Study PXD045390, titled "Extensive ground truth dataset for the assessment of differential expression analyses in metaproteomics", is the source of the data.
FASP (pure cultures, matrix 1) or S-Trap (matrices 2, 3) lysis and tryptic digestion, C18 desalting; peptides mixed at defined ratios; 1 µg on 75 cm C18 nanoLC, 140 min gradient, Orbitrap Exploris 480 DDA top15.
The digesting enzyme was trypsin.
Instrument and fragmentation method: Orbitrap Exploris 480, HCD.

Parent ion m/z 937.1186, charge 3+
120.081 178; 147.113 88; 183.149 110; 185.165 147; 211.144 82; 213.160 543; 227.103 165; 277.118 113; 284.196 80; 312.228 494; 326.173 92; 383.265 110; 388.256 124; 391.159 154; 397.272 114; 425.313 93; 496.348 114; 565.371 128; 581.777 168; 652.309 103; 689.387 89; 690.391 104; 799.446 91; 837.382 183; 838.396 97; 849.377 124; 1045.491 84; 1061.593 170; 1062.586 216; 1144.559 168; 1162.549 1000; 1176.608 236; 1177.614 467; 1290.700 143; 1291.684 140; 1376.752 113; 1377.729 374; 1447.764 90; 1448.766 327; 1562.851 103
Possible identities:
1) TNNLQYN[Deamidated]PVVFENLPEVNAAYDAGR | 35%
2) TN[Deamidated]NLQYNPVVFENLPEVNAAYDAGR | 35%
3) TNN[Deamidated]LQYNPVVFENLPEVNAAYDAGR | 20%
These differ only in where the modification sits.
Precursor neutral mass: 2808.334 Da
Matched peaks for the leading candidate:
* 120.08 = F immonium
* 326.17 = internal PEV
* 391.16 = internal FEN
* 581.78 = y11^2
* 652.31 = y6
* 837.38 = y8
* 849.38 = b7
* 1045.49 = b9
* 1144.56 = b10
* 1162.55 = y11